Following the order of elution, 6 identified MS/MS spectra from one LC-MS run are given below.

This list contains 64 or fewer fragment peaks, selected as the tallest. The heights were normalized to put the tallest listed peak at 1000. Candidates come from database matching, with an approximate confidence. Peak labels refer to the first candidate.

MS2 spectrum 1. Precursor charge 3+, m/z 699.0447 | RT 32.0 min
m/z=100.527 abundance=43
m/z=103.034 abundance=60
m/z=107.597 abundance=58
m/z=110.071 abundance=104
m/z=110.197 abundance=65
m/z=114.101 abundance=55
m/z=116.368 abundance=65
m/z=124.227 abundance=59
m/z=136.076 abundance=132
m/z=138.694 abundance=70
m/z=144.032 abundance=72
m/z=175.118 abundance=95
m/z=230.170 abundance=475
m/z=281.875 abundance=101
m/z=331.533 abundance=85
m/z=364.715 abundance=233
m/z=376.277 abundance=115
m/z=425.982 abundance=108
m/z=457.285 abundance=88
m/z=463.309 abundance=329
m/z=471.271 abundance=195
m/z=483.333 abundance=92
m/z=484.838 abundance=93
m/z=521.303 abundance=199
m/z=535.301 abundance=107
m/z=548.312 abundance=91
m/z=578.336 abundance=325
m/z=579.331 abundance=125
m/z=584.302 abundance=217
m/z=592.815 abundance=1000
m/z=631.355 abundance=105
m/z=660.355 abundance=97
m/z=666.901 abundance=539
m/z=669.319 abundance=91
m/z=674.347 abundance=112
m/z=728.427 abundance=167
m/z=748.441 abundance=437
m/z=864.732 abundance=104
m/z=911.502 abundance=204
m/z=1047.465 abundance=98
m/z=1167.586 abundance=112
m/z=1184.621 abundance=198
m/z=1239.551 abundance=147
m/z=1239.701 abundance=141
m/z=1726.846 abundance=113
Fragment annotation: 376.277 (y1 +K[TMT6plex]) | 463.309 (y2 +S) | 578.336 (y3 +D) | 748.441 (y5 +GL) | 911.502 (y6 +Y) | 728.427 (b5) | 364.715 (b5²⁺) | 471.271 (b7²⁺ +VN) | 535.301 (b8²⁺ +Q) | 1184.621 (b9 +D) | 592.815 (b9²⁺) | 674.347 (b10²⁺ +Y) | 1167.586 (b9-NH3) | 584.302 (b9-NH3²⁺) | 136.076 (immonium Y) | 230.170 (whole tag)
What it could be:
1. [TMT6plex]-RAAAEVNQDYGLDSK[TMT6plex] - very strong
Precursor error: +0.5 ppm | Species: Felis catus

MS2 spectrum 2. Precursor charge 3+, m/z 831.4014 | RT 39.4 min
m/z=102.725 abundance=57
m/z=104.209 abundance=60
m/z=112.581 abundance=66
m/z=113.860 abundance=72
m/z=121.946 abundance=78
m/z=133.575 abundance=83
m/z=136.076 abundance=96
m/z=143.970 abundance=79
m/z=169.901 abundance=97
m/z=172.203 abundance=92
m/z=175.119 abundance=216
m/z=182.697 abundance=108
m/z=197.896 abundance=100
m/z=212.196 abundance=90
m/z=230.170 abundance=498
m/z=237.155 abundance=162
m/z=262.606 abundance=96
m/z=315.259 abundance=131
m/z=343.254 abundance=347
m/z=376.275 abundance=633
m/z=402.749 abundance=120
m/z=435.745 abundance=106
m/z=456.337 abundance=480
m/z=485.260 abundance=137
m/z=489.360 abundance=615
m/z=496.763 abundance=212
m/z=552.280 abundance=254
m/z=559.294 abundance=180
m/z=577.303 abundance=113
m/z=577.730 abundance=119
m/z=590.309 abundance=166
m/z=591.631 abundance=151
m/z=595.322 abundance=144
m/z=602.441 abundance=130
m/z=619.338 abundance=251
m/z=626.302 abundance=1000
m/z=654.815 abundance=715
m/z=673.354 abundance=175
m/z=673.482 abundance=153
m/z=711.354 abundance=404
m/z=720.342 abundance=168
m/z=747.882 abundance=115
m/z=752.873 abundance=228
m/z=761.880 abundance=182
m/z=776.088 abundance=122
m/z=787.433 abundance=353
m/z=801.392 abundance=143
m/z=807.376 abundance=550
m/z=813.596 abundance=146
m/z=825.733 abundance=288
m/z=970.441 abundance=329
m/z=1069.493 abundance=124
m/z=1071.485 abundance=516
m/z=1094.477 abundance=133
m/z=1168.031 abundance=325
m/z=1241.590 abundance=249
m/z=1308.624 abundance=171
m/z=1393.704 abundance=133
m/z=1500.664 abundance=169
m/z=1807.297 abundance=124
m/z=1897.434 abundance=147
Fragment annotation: 175.119 (y1 +R) | 720.342 (y6) | 807.376 (y7 +S) | 970.441 (y8 +Y) | 1071.485 (y9 +T) | 1241.590 (y11 +GI) | 1500.664 (y14 +GSD) | 237.155 (b2²⁺ +[TMT6plex]-SR) | 496.763 (b6²⁺) | 626.302 (b9²⁺ +GSD) | 1308.624 (b10 +G) | 654.815 (b10²⁺) | 711.354 (b11²⁺ +I) | 761.880 (b12²⁺ +T) | 619.338 (b3-NH3) | 752.873 (b12-H2O²⁺) | 1094.477 (b18-NH3²⁺) | 825.733 (precursor-NH3³⁺) | 136.076 (immonium Y) | 230.170 (whole tag)
What it could be:
1. [TMT6plex]-SRYPVC[Carbamidomethyl]GSDGITYSSGC[Carbamidomethyl]QLR - strong
Precursor error: +1.5 ppm | Species: Felis catus

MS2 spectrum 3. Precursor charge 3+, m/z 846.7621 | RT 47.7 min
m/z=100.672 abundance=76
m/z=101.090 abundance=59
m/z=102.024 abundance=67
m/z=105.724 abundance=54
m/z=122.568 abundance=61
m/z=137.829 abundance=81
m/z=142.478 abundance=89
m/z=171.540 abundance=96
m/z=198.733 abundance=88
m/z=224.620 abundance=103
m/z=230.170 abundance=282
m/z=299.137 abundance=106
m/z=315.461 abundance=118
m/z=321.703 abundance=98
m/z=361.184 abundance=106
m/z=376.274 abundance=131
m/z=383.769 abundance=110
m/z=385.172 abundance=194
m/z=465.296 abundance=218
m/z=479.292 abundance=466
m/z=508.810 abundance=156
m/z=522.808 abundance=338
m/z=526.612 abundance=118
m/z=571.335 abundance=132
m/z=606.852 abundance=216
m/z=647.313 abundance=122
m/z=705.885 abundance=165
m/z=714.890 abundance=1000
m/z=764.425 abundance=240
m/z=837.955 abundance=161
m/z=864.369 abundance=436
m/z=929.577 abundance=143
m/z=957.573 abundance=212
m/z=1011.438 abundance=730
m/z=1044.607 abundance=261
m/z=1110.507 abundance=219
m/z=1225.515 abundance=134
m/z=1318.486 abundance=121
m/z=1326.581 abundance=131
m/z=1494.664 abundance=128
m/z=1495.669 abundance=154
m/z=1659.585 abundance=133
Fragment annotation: 361.184 (y3 +GER) | 864.369 (y8) | 1011.438 (y9 +F) | 1110.507 (y10 +V) | 1326.581 (y12 +TD) | 1494.664 (y14 +PA) | 957.573 (b5) | 479.292 (b5²⁺) | 1044.607 (b6 +S) | 522.808 (b6²⁺) | 571.335 (b7²⁺ +P) | 606.852 (b8²⁺ +A) | 714.890 (b10²⁺ +TD) | 764.425 (b11²⁺ +V) | 837.955 (b12²⁺ +F) | 705.885 (b10-H2O²⁺) | 929.577 (a5) | 385.172 (int(ESPA)) | 230.170 (whole tag) | 1495.669 (y14 13C)
What it could be:
1. [TMT6plex]-K[TMT6plex]GSPESPATDVFGSTEEGER - strong
Precursor error: -0.3 ppm | Species: Felis catus

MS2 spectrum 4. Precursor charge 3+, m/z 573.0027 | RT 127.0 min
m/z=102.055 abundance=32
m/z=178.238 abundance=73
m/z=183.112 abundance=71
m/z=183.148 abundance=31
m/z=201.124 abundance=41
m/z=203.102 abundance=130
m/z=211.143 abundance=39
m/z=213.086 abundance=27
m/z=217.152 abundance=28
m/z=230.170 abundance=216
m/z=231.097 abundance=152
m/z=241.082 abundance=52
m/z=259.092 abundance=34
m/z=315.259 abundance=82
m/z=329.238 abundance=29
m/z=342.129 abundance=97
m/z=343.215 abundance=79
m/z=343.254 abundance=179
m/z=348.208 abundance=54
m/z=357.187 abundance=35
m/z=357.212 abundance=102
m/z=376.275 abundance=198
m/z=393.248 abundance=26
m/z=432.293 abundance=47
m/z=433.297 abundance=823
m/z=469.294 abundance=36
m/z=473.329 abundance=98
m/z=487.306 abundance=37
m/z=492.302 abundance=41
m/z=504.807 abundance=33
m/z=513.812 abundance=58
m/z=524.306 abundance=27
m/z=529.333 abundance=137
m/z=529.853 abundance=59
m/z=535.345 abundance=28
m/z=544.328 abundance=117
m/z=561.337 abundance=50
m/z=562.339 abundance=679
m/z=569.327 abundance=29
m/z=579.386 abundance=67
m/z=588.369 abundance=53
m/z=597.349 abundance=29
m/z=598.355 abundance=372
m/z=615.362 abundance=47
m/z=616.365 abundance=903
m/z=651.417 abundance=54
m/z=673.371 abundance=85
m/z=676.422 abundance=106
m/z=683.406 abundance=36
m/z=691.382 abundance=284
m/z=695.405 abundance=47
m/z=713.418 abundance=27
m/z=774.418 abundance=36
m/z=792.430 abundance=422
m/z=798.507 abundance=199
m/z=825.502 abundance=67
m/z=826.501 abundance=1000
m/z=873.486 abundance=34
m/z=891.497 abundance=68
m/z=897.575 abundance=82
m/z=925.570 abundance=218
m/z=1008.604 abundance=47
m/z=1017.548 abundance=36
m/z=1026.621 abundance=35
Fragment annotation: 376.275 (y1 +K[TMT6plex]) | 433.297 (y2 +G) | 217.152 (y2²⁺) | 562.339 (y3 +E) | 691.382 (y4 +E) | 792.430 (y5 +T) | 891.497 (y6 +V) | 343.254 (b1 +[TMT6plex]-I) | 529.333 (b2 +W) | 616.365 (b3 +S) | 713.418 (b4 +P) | 826.501 (b5 +L) | 925.570 (b6 +V) | 1026.621 (b7 +T) | 544.328 (y3-H2O) | 673.371 (y4-H2O) | 774.418 (y5-H2O) | 873.486 (y6-H2O) | 598.355 (b3-H2O) | 695.405 (b4-H2O) | 1008.604 (b7-H2O) | 315.259 (a1) | 588.369 (a3) | 798.507 (a5) | 897.575 (a6) | 183.112 (int(VT-H2O)) | 183.148 (int(PL-CO)) | 201.124 (int(VT)) | 203.102 (int(TE-CO)) | 211.143 (int(PL)) | 213.086 (int(TE-H2O)) | 231.097 (int(TE)) | 241.082 (int(EE-H2O)) | 259.092 (int(EE)) | 102.055 (immonium E) | 230.170 (whole tag)
What it could be:
1. [TMT6plex]-IWSPLVTEEGK[TMT6plex] - very strong
Precursor error: -0.1 ppm | Species: Felis catus

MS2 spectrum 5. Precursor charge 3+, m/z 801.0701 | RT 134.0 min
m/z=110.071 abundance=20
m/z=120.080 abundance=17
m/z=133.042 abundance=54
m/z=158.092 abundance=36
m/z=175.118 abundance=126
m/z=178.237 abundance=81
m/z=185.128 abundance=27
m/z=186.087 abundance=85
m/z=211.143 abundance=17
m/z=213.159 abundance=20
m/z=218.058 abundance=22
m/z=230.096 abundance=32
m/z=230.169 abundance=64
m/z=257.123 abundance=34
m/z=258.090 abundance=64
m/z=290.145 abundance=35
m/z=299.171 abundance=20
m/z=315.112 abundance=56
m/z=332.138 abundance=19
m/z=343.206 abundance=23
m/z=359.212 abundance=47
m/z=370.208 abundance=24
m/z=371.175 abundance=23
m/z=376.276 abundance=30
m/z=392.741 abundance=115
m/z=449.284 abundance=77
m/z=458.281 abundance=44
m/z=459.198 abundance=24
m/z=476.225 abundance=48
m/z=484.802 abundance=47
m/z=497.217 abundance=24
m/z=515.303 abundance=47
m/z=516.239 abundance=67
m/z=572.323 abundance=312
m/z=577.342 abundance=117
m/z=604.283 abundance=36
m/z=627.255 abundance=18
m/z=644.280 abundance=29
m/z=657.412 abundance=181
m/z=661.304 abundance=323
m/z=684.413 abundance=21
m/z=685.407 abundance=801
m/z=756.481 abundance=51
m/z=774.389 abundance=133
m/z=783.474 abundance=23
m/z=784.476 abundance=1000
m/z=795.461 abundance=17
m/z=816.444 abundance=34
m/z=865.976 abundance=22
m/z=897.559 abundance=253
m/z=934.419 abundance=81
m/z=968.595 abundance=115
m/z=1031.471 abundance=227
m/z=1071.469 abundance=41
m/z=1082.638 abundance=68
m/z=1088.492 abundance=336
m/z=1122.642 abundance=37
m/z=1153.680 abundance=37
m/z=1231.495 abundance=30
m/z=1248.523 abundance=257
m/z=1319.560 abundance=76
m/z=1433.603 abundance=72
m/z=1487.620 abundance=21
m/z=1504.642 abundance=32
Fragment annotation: 175.118 (y1 +R) | 290.145 (y2 +D) | 476.225 (y3 +W) | 604.283 (y4 +Q) | 661.304 (y5 +G) | 774.389 (y6 +I) | 934.419 (y7 +C[Carbamidomethyl]) | 1031.471 (y8 +P) | 516.239 (y8²⁺) | 1088.492 (y9 +G) | 1248.523 (y10 +C[Carbamidomethyl]) | 1319.560 (y11 +A) | 1433.603 (y12 +N) | 1504.642 (y13 +A) | 359.212 (b1 +[TMT6plex]-E) | 458.281 (b2 +V) | 515.303 (b3 +G) | 572.323 (b4 +G) | 685.407 (b5 +I) | 784.476 (b6 +V) | 897.559 (b7 +L) | 968.595 (b8 +A) | 1082.638 (b9 +N) | 1153.680 (b10 +A) | 158.092 (y1-NH3) | 459.198 (y3-NH3) | 644.280 (y5-NH3) | 1071.469 (y9-NH3) | 1231.495 (y10-NH3) | 1487.620 (y13-NH3) | 657.412 (a5) | 756.481 (a6) | 185.128 (int(LA)) | 186.087 (int(AN)) | 213.159 (int(IV)) | 218.058 (int(C[Carbamidomethyl]G)) | 230.096 (int(PC[Carbamidomethyl]-CO)) | 257.123 (int(ANA)) | 258.090 (int(PC[Carbamidomethyl])) | 299.171 (int(LAN)) | 315.112 (int(C[Carbamidomethyl]GP)) | 370.208 (int(LANA)) | 371.175 (int(PC[Carbamidomethyl]I)) | 133.042 (immonium C(cam)) | 230.169 (whole tag)
What it could be:
1. [TMT6plex]-EVGGIVLANAC[Carbamidomethyl]GPC[Carbamidomethyl]IGQWDR - very strong
Precursor error: +0.1 ppm | Species: Felis catus

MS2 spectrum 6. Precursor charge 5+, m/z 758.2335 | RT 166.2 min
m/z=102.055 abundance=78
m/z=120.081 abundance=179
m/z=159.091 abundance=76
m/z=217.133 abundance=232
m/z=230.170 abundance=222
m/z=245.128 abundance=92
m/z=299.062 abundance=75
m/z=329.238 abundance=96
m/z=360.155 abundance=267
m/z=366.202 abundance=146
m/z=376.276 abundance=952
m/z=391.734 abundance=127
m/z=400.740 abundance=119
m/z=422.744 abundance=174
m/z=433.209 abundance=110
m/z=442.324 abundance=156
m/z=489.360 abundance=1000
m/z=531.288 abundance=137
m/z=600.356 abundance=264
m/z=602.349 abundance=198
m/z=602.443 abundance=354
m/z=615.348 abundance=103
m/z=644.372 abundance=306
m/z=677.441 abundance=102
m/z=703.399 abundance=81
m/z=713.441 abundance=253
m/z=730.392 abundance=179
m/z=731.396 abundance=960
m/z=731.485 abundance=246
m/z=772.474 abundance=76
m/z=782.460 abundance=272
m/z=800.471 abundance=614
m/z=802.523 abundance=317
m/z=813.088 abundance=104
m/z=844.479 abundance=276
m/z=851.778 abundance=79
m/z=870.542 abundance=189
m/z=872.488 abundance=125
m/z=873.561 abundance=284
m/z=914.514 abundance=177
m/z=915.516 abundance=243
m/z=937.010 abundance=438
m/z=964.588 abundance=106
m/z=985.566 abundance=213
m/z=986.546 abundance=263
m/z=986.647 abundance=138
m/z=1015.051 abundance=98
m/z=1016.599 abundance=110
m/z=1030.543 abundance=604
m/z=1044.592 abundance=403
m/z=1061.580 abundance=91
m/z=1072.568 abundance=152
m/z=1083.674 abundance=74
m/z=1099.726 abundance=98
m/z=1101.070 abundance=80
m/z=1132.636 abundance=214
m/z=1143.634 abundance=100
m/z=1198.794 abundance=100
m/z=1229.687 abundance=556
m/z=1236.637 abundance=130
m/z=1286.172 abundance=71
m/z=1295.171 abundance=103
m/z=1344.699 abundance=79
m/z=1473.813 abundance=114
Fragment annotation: 376.276 (y1 +K[TMT6plex]) | 489.360 (y2 +L) | 602.443 (y3 +L) | 731.485 (y4 +E) | 802.523 (y5 +A) | 873.561 (y6 +A) | 986.647 (y7 +I) | 1099.726 (y8 +I) | 1198.794 (y9 +V) | 329.238 (b1 +[TMT6plex]-V) | 442.324 (b2 +L) | 602.349 (b3 +C[Carbamidomethyl]) | 731.396 (b4 +E) | 844.479 (b5 +L) | 915.516 (b6 +A) | 1030.543 (b7 +D) | 1143.634 (b8 +L) | 872.488 (b11²⁺ +QDK[TMT6plex]) | 937.010 (b12²⁺ +E) | 986.546 (b13²⁺ +V) | 1015.051 (b14²⁺ +G) | 1072.568 (b15²⁺ +D) | 1101.070 (b16²⁺ +G) | 1295.171 (b20²⁺) | 1344.699 (b21²⁺ +V) | 1236.637 (b19-H2O²⁺) | 1286.172 (b20-H2O²⁺) | 703.399 (a4) | 730.392 (int(QDK[TMT6plex]E)) | 102.055 (immonium E) | 230.170 (whole tag)
What it could be:
1. [TMT6plex]-VLC[Carbamidomethyl]ELADLQDK[TMT6plex]EVGDGTTSVVIIAAELLK[TMT6plex] - very strong
Precursor error: +0.1 ppm | Species: Felis catus

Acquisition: The sample was prepared from Felis catus. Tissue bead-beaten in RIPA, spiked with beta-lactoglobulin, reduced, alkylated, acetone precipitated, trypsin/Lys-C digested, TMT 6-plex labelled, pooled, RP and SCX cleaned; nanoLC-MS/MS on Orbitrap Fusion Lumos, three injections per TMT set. The sample: material: kidney medulla. Enzymatic digestion was performed using trypsin. Instrument for these spectra: Orbitrap Fusion Lumos.